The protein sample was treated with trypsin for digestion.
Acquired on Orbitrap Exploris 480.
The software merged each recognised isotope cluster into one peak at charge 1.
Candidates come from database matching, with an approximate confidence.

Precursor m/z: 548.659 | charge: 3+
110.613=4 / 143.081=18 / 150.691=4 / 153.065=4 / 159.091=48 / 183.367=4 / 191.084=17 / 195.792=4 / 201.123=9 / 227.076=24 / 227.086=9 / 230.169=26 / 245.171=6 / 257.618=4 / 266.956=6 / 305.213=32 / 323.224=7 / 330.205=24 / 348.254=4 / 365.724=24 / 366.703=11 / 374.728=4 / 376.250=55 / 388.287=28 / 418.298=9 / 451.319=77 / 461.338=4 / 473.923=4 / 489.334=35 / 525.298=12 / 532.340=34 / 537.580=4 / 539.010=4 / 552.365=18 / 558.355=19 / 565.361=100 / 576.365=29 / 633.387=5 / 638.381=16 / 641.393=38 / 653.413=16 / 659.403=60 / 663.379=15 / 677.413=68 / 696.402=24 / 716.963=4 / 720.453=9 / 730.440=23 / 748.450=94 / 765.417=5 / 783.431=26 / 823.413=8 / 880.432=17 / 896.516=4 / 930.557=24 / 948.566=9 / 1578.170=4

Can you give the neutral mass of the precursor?
1642.955 Da, which is the difference m/z − 1.00728 multiplied by 3.

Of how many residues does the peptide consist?
It has 10 residues.

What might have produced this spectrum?
[+304.2071]-AISTALSMNK[+304.2071]
Estimated probability: 0.99
Competing matches: none

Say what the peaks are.
int. IS at 201.123, whole tag at 305.213, a1 at 348.254, b1 at 376.250, y1 at 451.319, a2 at 461.338, b2 at 489.334, b3-H2O at 558.355, y2 at 565.361, b3 at 576.365, b4-H2O at 659.403, b4 at 677.413, y3 at 696.402, a5 at 720.453, b5-H2O at 730.440, b5 at 748.450, y4-H2O at 765.417, y4 at 783.431, y5 at 896.516, b7-H2O at 930.557, b7 at 948.566

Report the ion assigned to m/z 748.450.
Peak at m/z 748.450, assigned b5: the first 5 residues (AISTA), charge 1+.